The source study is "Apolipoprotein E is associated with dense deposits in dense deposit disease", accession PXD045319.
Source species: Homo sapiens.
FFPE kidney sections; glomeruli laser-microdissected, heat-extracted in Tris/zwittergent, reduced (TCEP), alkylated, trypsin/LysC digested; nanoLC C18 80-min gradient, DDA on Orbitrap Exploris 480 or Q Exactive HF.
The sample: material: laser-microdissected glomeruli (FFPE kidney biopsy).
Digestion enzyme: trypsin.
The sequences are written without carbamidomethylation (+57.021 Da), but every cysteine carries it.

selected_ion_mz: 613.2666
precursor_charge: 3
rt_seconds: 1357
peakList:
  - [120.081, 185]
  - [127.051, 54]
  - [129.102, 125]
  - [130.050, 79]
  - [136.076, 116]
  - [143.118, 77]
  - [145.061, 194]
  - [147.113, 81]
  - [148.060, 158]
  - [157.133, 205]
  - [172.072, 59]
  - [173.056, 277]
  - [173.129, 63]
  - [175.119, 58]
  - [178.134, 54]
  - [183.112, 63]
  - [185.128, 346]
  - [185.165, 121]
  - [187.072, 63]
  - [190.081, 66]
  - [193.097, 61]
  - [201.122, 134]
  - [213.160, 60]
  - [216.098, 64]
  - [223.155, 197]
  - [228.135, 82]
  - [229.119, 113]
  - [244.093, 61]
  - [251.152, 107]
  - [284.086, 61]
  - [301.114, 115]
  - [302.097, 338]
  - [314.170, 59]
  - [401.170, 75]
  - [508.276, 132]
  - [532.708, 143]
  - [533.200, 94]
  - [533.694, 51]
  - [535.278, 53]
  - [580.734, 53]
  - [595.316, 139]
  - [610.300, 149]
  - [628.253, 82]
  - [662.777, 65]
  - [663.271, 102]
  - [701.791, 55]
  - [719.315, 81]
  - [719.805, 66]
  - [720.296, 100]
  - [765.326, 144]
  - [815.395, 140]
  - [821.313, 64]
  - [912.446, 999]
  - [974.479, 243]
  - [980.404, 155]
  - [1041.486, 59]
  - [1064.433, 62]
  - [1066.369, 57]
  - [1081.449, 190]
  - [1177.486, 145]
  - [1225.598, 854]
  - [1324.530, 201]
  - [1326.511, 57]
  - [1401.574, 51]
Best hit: DGQ(deam)VINETSQHHDDLE (95%)
Theoretical neutral mass: 1836.7762 Da | Mass error: +1.0 ppm | Intensity explained: 26% | Bond coverage: 9 of 15 | Measured neutral mass: 1836.778 Da
Annotated peaks: 130.05 -> y1-H2O+, 145.06 -> a2+, 148.06 -> y1+, 173.06 -> b2+, 284.09 -> b3-H2O+, 302.10 -> b3+, 401.17 -> b4+, 532.71 -> y9-NH3++, 628.25 -> y5+, 662.78 -> y11++, 719.32 -> y12++, 765.33 -> y6+, 980.40 -> y8+, 1064.43 -> y9-NH3+, 1081.45 -> y9+, 1324.53 -> y11+